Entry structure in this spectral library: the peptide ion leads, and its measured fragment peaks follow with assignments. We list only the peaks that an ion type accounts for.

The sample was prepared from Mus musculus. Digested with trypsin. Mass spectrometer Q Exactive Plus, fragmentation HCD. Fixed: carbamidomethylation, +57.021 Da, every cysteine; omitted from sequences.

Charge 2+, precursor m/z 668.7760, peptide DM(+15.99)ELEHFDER
102.055 9 imm E
110.071 19 imm H
112.087 5 imm R-NH3
120.081 8 imm F
158.092 4 y1-NH3
175.119 36 y1
199.071 21 b2-CH4SO
263.069 26 b2
287.135 4 y2-NH3
304.161 100 y2
328.113 19 b3-CH4SO
352.160 9 y5++
374.101 4 b3-H2O
392.111 28 b3
400.160 9 internal-HFD
419.188 10 y3
473.223 7 y7++
505.197 4 b4
528.742 7 y8-H2O++
537.749 5 y8++
566.255 24 y4
611.267 5 y9++
636.776 27 precursor-CH4SO++
703.314 50 y5
814.353 4 y6-H2O
832.356 38 y6
854.362 4 b7-CH4SO
945.439 25 y7
969.391 13 b8-CH4SO
1033.388 7 b8
1074.483 16 y8
Conf.: 99%

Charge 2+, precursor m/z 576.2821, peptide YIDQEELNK
84.081 4 imm K-NH3
86.097 35 imm L/I
129.102 10 y1-H2O
130.086 2 y1-NH3
136.075 100 imm Y
147.112 4 y1
228.134 1 internal-LN
229.117 2 internal-ID
241.082 1 internal-EE-H2O
244.092 9 internal-DQ
244.129 3 y2-NH3
249.159 92 a2
258.108 1 internal-QE
259.092 3 internal-EE
261.155 16 y2
277.154 10 b2
354.165 1 internal-EEL-H2O
357.212 1 y3-NH3
372.176 3 internal-EEL
373.134 7 internal-DQE
374.239 11 y3
387.151 2 internal-QEE
392.181 4 b3
485.267 2 y4-H2O
502.177 12 internal-DQEE
503.280 8 y4
614.312 2 y5-H2O
632.326 7 y5
743.359 7 y6-NH3
760.381 8 y6
857.402 2 y7-H2O
858.384 4 y7-NH3
875.408 55 y7
988.492 7 y8
Conf.: 99%

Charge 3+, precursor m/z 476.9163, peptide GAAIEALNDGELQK
101.071 60 a2
102.055 32 imm E
129.066 50 b2
129.102 100 y1-H2O
130.086 39 y1-NH3
147.113 73 y1
200.103 32 b3
258.143 30 y2-NH3
275.169 18 y2
513.268 19 b6
574.320 47 y5
689.347 40 y6
786.365 24 y7-NH3
803.387 48 y7
Conf.: 99%

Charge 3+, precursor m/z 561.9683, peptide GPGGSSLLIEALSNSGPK
129.102 25 y1-H2O
130.086 11 y1-NH3
147.112 19 y1
155.081 9 b2
173.128 12 internal-SL-CO
201.123 15 internal-SL
212.103 11 b3
215.139 21 internal-IE-CO
226.154 8 y2-H2O
243.133 18 internal-IE
244.165 33 y2
299.135 8 internal-PGGS
301.186 19 y3
388.218 16 y4
502.261 24 y5
538.262 13 b7-H2O
556.271 19 b7
589.293 100 y6
641.362 11 a8
651.345 33 b8-H2O
669.355 38 b8
702.376 57 y7
764.433 11 b9-H2O
773.413 65 y8
782.437 14 b9
884.449 15 y9-H2O
893.470 9 b10-H2O
902.455 54 y9
1015.541 12 y10
Conf.: 99%